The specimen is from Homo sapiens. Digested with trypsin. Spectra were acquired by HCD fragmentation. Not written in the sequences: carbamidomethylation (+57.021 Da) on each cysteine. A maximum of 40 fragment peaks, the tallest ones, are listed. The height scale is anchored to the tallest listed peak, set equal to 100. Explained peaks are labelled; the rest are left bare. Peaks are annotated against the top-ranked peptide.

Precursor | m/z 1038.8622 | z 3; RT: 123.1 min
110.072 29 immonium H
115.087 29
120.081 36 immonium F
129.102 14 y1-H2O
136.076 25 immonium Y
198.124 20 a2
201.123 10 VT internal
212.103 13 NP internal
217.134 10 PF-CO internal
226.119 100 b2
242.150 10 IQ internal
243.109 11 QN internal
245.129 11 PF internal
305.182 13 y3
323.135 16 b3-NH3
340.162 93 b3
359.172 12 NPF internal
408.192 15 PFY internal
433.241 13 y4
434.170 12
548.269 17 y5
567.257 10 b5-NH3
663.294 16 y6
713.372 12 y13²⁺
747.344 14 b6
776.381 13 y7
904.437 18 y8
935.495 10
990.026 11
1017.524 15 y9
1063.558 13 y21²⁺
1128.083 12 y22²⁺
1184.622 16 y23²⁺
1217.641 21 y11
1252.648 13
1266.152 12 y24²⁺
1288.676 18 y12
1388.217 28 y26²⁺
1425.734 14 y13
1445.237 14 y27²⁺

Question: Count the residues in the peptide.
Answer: Residues: 29.

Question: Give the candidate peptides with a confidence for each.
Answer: PQNPFYLETGVTGTALHASLIQIDDQTGK, probability 99%

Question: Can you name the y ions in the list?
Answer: y3, y4, y5, y6, y7, y8, y9, y11, y12, y13, y21, y22, y23, y24, y26 and y27.

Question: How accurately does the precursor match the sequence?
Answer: m/z (calc) = 1038.8629; error = -0.7 ppm.